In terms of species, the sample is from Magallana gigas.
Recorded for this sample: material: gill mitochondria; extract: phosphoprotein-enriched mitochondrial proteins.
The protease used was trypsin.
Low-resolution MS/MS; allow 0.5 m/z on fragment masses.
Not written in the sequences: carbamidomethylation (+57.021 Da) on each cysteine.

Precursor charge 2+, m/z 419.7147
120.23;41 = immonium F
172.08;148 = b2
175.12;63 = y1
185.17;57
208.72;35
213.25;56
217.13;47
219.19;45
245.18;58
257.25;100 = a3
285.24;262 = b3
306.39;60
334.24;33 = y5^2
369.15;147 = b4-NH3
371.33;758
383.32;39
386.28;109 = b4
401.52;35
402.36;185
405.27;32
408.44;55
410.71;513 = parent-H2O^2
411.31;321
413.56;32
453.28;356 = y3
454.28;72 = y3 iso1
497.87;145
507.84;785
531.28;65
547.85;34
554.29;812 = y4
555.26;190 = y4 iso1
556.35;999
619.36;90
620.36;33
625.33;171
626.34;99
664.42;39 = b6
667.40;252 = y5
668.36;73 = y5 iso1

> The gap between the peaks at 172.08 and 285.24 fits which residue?
Here the gap is 113.16, a match for leucine or isoleucine (L/I) with its residue mass of 113.08.

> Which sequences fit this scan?
GNITFMR 0.99

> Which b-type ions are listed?
b2, b3, b4 and b6.

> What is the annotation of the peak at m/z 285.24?
Assignment for m/z 285.24: b3, i.e. the first 3 residues (GNI), charge 1+.

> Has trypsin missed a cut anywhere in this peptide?
None were missed.

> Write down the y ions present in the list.
y1, y3, y4 and y5.